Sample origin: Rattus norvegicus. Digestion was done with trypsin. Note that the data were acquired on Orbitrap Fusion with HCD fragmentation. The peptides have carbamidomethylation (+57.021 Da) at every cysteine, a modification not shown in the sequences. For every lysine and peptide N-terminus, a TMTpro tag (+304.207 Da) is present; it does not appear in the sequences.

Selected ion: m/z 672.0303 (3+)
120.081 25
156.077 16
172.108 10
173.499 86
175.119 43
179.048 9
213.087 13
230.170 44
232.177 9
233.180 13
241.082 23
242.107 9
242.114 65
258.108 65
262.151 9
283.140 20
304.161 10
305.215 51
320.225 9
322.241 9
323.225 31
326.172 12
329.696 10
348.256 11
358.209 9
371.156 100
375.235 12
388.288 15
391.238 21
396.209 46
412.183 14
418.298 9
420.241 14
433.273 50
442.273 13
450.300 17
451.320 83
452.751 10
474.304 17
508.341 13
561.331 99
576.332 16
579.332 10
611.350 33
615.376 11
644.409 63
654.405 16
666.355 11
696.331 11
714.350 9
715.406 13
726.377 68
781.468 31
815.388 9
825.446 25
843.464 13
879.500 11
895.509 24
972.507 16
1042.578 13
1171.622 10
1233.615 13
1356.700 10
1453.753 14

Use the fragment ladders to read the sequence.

The neutral mass is 2013.069 Da for the 3+ precursor at m/z 672.0303.

The y ions, taken from the C-terminus, build up from water plus a proton (19.018):
y1 175.119: +156.101 = R
y2 262.151: +87.032 = S
y3 375.235: +113.084 = L/I
y4 474.304: +99.069 = V
y6 644.409: +170.105 = a gap that could be A + V, or G + L/I
y7 781.468: +137.059 = H
y8 895.509: +114.041 = N
y9 1042.578: +147.069 = F
y10 1171.622: +129.044 = E
y12 1356.700: +185.078 = a gap that could be A + N, or G + Q
y13 1453.753: +97.053 = P
End of the y ladder to MH+: 560.32 = possibly Q + Q, after taking off the terminal +304.21

b-ion series, N-terminus onward, starting at 1.007 (a proton):
b1 433.273: +432.266 = Q with the terminal +304.21
b2 561.331: +128.058 = Q
b4 715.406: +154.075 = a gap that could be G + P
b5 843.464: +128.058 = Q
b6 972.507: +129.043 = E
b8 1233.615: +261.108 = a gap that could be F + N

Joining the ladders at b 715.406 and y 1356.700: 57.02 = G

Sequence with mass gaps: QQPGQEFNH[170.105 Da]VLSR. L = Leu or Ile.

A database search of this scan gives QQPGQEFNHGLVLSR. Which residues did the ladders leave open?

- GL: calculated 170.106, observed 170.105
Its calculated mass is 2013.072 Da, and the precursor gives 2013.069.

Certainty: confident
Peaks accounted for: 561.33 b2, 644.41 y6, 305.22 intact tag, 433.27 b1, 175.12 y1, 781.47 y7, 825.45 b5-18, 120.08 imm F, 895.51 y8, 391.24 y7^2, 283.14 internal QPG, 474.30 y4, 972.51 b6, 1453.75 y13, 412.18 internal PGQE, 715.41 b4, 843.46 b5, 1233.62 b8, 1042.58 y9, 375.24 y3, 666.36 p-17^3, 1171.62 y10, 1356.70 y12, 358.21 y3-17, 262.15 y2, 714.35 b10^2